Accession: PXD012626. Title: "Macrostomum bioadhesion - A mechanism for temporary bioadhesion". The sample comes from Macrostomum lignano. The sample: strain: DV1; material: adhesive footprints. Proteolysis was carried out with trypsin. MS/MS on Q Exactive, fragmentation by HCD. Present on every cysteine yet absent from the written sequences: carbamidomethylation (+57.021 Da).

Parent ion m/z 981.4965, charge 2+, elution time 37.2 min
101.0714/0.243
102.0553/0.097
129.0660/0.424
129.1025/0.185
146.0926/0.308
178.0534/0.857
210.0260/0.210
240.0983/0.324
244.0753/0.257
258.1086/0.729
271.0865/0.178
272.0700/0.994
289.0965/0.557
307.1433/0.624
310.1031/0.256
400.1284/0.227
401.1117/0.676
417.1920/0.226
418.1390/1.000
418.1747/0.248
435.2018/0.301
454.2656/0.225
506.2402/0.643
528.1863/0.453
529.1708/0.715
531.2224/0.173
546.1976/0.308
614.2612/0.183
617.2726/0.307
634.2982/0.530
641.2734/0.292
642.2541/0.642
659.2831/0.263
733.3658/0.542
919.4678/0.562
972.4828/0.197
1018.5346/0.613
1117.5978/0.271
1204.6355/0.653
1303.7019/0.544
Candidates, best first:
1) QCEQIVSVVSVVQAQCK - confident, 99%
Mass error: +3.8 ppm
Bond coverage: 13 of 16
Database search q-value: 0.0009
Neutral mass: 1960.978 Da
Fragment assignments: 418.1390 b3, 272.0700 b2-NH3, 258.1086 internal EQ, 529.1708 b4-NH3, 401.1117 b3-NH3, 1204.6355 y11, 506.2402 y4, 642.2541 b5-NH3, 307.1433 y2, 1018.5346 y9, 919.4678 y8, 289.0965 b2, 1303.7019 y12, 733.3658 y6, 634.2982 y5, 528.1863 b4-H2O, 240.0983 internal EQ-H2O, 546.1976 b4, 617.2726 y5-NH3, 435.2018 y3, 641.2734 b5-H2O, 1117.5978 y10, 659.2831 b5, 418.1747 y3-NH3, 101.0714 a1, 400.1284 b3-H2O, 417.1920 y3-H2O, 972.4828 parent-H2O++, 129.1025 y1-H2O, 271.0865 b2-H2O, 531.2224 internal CEQI, 102.0553 E immonium